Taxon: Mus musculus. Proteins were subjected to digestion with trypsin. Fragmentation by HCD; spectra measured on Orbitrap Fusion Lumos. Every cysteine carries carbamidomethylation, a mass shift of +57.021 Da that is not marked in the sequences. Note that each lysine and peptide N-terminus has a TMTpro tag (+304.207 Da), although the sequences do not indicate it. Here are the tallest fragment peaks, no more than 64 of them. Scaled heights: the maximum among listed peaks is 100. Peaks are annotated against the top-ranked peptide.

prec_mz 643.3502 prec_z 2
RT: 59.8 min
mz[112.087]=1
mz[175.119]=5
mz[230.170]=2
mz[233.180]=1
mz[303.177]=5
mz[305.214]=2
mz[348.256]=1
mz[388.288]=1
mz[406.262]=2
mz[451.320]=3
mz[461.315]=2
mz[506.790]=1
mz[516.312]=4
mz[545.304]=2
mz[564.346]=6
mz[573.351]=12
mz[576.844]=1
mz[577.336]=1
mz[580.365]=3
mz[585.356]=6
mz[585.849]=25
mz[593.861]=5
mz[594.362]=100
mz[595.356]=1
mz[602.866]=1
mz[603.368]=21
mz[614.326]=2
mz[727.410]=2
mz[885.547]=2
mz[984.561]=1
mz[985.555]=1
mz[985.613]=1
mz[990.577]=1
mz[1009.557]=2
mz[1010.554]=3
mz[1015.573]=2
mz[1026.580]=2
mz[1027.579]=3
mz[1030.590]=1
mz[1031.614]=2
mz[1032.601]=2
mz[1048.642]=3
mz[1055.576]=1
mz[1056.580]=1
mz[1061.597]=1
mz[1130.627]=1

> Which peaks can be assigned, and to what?
175.119 = y(1)+, 303.177 = y(3)+, 545.304 = y(5)+, 461.315 = b(1)+, 614.326 = y(6)-H3PO4+, 727.410 = y(7)-H3PO4+, 885.547 = b(5)-H3PO4+, 594.362 = parent-H3PO4++, 112.087 = imm R-NH3, 305.214 = cleaved tag

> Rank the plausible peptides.
1. RLS[Phospho]LEGAR (prob. 98%)

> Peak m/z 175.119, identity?
The identity of the m/z 175.119 peak is y(1)+: the last residue (R), charge 1+.